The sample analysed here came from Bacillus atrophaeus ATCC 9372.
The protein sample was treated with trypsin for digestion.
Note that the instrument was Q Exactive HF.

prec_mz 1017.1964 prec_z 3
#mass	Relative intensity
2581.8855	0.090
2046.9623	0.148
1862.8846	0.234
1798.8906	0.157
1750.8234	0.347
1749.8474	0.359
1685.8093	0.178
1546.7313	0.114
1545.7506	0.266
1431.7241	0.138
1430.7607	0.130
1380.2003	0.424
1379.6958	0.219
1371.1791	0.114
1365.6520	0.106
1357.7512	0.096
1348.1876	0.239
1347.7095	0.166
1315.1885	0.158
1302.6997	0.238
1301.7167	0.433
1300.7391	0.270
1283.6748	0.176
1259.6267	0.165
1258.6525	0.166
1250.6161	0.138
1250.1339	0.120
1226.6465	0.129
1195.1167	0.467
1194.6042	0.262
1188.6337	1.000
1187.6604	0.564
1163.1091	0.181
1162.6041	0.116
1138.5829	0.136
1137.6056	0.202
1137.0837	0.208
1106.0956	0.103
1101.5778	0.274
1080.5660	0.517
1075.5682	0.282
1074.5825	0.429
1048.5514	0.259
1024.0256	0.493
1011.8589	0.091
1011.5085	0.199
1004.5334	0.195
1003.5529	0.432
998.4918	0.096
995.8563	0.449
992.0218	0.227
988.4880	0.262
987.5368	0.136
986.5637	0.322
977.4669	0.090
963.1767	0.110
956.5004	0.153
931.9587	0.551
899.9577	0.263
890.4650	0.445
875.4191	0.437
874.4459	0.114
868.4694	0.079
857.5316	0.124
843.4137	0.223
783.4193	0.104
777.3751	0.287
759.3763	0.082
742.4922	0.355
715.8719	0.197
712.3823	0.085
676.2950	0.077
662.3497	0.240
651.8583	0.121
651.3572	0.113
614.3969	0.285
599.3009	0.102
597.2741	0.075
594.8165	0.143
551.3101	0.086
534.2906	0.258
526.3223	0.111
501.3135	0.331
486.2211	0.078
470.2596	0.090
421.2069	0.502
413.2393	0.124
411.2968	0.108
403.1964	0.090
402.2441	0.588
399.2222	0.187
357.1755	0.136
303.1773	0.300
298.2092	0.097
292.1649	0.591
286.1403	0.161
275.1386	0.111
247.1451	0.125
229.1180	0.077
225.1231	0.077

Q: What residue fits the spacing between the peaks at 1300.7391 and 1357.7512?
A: The gap amounts to 57.0121; the matching residue is glycine (G) at residue mass 57.0215.

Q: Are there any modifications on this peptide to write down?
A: Yes - oxidation on M13.

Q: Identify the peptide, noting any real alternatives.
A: YKELQDIIAILGM[+15.9949]DELSDEDKLVVQR
Assignment confidence: 99%
Alternative assignments: none in contention

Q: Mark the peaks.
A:
y2	303.18
y3	402.24
y4	501.31
y5	614.40
y6	742.49
y7	857.53
y8	986.56
y9	1101.58
y10	1188.63
y10²⁺	594.82
y11	1301.72
y11²⁺	651.36
y12	1430.76
y12²⁺	715.87
y13	1545.75
y15	1749.85
y15²⁺	875.42
y16	1862.88
y16²⁺	931.96
y17²⁺	988.49
y18²⁺	1024.03
y19²⁺	1080.57
y21²⁺	1194.60
y22²⁺	1258.65
y23²⁺	1315.19
y24²⁺	1379.70
b2	292.16
b3	421.21
b4	534.29
b5	662.35
b6	777.38
b7	890.47
b8	1003.55
b9	1074.58
b10	1187.66
b11	1300.74
b12	1357.75
y11-H2O	1283.67
y15-CH4SO²⁺	843.41
y16-CH4SO²⁺	899.96
y17-CH4SO²⁺	956.50
y18-CH4SO²⁺	992.02
y22-CH4SO²⁺	1226.65
y22-NH3²⁺	1250.13
y24-CH4SO²⁺	1347.71
y24-NH3²⁺	1371.18
b2-NH3	275.14
b3-H2O	403.20
b6-H2O	759.38
b18-NH3	2046.96
parent-CH4SO³⁺	995.86
parent-NH3³⁺	1011.51
int. DI	229.12
int. LQD	357.18
int. IIAI	411.30
int. DIIA	413.24
int. LQDI	470.26
int. ELQD	486.22
y11²⁺ iso1	651.86
y24²⁺ iso1	1380.20

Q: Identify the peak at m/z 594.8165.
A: Assignment for m/z 594.8165: y10²⁺, i.e. the last 10 residues (SDEDKLVVQR), charge 2+.

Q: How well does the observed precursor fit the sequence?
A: Expected m/z 1017.1969; deviation -0.5 ppm.